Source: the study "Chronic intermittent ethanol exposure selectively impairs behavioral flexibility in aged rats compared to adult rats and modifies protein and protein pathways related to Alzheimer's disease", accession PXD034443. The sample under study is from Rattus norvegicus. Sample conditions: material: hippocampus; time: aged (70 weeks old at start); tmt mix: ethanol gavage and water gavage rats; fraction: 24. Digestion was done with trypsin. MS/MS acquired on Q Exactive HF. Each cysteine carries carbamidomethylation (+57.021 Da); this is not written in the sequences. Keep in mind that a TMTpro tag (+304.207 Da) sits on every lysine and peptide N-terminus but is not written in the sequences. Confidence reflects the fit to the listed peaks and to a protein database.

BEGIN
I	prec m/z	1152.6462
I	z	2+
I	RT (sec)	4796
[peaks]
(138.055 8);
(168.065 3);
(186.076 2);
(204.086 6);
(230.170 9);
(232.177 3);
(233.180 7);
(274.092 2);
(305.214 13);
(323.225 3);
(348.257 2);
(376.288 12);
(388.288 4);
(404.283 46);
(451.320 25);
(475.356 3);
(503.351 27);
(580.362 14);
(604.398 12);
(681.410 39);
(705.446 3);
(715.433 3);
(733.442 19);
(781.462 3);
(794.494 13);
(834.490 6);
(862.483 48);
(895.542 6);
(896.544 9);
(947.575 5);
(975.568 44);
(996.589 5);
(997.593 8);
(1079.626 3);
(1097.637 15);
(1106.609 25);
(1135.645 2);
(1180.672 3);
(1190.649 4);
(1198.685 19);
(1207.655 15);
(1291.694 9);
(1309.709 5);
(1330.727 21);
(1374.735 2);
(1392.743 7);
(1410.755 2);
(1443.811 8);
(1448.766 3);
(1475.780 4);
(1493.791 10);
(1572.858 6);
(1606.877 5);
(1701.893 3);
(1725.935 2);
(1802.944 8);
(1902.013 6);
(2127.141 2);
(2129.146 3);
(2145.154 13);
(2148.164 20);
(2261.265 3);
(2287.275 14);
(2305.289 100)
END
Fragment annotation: 451.320 is y1, 580.362 is y2, 681.410 is y3, 794.494 is y4, 895.542 is y5, 996.589 is y6, 1097.637 is y7, 1198.685 is y8, 404.283 is b1, 503.351 is b2, 604.398 is b3, 733.442 is b4, 862.483 is b5, 975.568 is b6, 1106.609 is b7, 1207.655 is b8, 1079.626 is y7-18, 1180.672 is y8-18, 715.433 is b4-18, 376.288 is a1, 475.356 is a2, 705.446 is a4, 834.490 is a5, 947.575 is a6, 305.214 is cleaved tag
Proposed peptide: VVTEEIMTTTTITEK
Est. probability: 99%
Elemental formula: C88[13C]14H176N18[15N]4O34S; Precursor error: -0.5 ppm; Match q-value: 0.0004; Stretches of unproven order: none